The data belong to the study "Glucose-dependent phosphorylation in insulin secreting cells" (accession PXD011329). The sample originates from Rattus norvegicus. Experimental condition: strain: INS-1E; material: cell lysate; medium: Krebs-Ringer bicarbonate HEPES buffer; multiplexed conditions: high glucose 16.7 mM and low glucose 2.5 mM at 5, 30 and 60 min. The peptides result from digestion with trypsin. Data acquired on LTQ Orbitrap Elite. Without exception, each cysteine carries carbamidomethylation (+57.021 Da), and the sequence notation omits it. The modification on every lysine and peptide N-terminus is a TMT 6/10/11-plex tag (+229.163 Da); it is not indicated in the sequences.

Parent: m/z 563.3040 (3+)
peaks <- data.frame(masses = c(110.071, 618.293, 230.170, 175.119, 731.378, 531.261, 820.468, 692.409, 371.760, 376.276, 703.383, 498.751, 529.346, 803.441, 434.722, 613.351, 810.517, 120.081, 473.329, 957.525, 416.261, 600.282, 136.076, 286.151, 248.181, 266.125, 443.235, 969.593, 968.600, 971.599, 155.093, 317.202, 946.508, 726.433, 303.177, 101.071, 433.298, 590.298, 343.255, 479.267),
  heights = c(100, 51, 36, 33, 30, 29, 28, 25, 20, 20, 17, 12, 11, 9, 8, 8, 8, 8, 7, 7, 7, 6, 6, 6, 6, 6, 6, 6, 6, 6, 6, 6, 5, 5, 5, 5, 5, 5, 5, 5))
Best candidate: DADSIHQYLLQR
Estimated probability: 0.99
Could also be: none
Chemical formula: C71[13C]4H119N20[15N]O23
Calculated monoisotopic mass: 1686.8892 Da
Precursor error: +0.6 ppm
Explained intensity: 78%
Cleavages seen: 9 of 11
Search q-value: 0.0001
Protein: Aminopeptidase (Npepps, F1M9V7)
Location: 902-913
Assignments:
110.071 Imm-H
618.293 b4
230.170 whole tag
175.119 y1
731.378 b5
531.261 b3
820.468 y6
692.409 y5
703.383 a5
498.751 b7^2
529.346 y4
803.441 y6-NH3
434.722 b6^2
957.525 y7
416.261 y3
600.282 b4-H2O
136.076 Imm-Y
286.151 y2-NH3
266.125 HQ internal
317.202 a1
303.177 y2
101.071 Imm-Q
590.298 a4
479.267 y7^2